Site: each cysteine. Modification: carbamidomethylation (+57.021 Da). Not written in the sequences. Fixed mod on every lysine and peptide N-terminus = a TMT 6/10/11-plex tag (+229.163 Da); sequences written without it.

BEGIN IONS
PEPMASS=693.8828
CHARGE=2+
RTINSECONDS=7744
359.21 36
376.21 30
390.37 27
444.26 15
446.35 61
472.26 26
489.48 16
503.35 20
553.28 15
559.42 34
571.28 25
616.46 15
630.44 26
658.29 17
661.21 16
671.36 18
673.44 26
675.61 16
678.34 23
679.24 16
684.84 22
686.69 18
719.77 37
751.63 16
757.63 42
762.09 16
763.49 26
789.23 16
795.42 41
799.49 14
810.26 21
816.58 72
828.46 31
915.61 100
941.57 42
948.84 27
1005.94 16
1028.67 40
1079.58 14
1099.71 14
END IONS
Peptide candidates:
1. ELVSPCLSPR, fairly high, 95%
Theoretical neutral mass: 1385.7540 Da
Precursor mass error: -2.1 ppm
Cleavages seen: 4 of 9
Protein: Ectonucleoside triphosphate diphosphohydrolase 6 (Entpd6, Q3U0P5)
Taxon: Mus musculus
Fragment ions: 359.21 y3 or b1; 444.26 a2; 472.26 y4 or b2; 553.28 b3-H2O; 571.28 b3; 630.44 a4; 658.29 b4; 684.84 precursor-H2O²⁺; 799.49 y7-NH3; 816.58 y7; 915.61 y8; 1028.67 y9

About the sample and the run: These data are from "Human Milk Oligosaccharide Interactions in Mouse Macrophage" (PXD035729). Organism(s): Mus musculus. Sample conditions: strain: RAW 264.7; material: macrophage cells; extract: streptavidin enrichment of probe-crosslinked proteins. The peptides result from digestion with trypsin. Fragmentation method: CID. Expect fragment mass errors of up to 0.5 m/z.